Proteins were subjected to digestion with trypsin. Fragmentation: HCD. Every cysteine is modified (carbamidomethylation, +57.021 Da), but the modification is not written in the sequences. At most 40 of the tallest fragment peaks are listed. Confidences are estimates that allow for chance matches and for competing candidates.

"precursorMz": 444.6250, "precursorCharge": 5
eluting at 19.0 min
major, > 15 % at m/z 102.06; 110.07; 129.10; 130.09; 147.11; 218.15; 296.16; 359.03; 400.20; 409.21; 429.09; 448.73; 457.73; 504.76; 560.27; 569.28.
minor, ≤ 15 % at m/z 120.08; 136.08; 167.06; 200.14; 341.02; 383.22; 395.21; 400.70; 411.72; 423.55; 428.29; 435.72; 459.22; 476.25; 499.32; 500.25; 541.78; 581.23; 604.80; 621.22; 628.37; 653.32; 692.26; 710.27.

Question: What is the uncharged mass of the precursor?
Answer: First m/z − 1.00728, then × 5: 2218.089 Da.

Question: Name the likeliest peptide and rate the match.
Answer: KASGDKETPPAEGEGHEAPIAK
Match confidence: almost certain

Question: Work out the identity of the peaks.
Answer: imm E = 102.06, imm H = 110.07, y1-H2O = 129.10, y1-NH3 = 130.09, y1 = 147.11, b2 = 200.14, y2 = 218.15, internal TPP = 296.16, y7 2+ = 383.22, b8-H2O 2+ = 400.20, b8-NH3 2+ = 400.70, b8 2+ = 409.21, y8 2+ = 411.72, y4 = 428.29, b9-H2O 2+ = 448.73, b9 2+ = 457.73, b5 = 459.22, y9 2+ = 476.25, y5 = 499.32, y10 2+ = 504.76, b11 2+ = 541.78, y11-H2O 2+ = 560.27, y11 2+ = 569.28, y12 2+ = 604.80, y6 = 628.37, y13 2+ = 653.32

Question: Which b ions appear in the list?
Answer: b2, b5, b8, b9 and b11.

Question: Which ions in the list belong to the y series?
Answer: y1, y2, y4, y5, y6, y7, y8, y9, y10, y11, y12 and y13.

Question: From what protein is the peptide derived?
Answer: SH3 and PX domain-containing protein 2A (SH3PXD2A, Q5TCZ1), residues 354 to 375.

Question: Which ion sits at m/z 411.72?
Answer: That peak, m/z 411.72, is y8 2+: the last 8 residues (GHEAPIAK), charge 2+.